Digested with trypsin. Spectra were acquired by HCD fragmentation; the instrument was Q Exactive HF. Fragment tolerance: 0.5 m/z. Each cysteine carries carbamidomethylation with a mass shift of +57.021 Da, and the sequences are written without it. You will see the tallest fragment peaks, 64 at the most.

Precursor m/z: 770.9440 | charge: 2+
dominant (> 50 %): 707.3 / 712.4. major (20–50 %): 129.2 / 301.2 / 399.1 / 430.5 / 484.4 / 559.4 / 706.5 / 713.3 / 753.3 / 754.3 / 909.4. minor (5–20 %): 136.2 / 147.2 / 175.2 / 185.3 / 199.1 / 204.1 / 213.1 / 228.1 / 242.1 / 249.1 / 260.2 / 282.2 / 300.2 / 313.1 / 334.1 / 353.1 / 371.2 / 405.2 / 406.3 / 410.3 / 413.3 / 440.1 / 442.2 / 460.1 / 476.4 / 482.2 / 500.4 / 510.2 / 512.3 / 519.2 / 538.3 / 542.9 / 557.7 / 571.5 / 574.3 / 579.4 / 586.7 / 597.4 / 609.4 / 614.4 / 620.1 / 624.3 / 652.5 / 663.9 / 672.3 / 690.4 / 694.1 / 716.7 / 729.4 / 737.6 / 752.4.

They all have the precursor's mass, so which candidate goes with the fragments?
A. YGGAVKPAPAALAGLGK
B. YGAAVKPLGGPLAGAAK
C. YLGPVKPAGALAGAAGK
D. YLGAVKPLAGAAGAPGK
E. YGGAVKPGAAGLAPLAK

YLGAVKPLAGAAGAPGK, option D. Matching the b and y ions to the spectrum gives 4 for A, 3 for B, 5 for C, 11 for D and 5 for E.

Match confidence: 99%
Assigned peaks:
  129.2 y1-H2O
  147.2 y1
  204.1 y2
  249.1 a2
  301.2 y3
  334.1 b3
  405.2 b4
  476.4 a5
  500.4 y6
  571.5 y7
  614.4 b6-H2O
  712.4 b7-NH3
  713.3 b7-NH3 iso1
  729.4 b7
  909.4 y11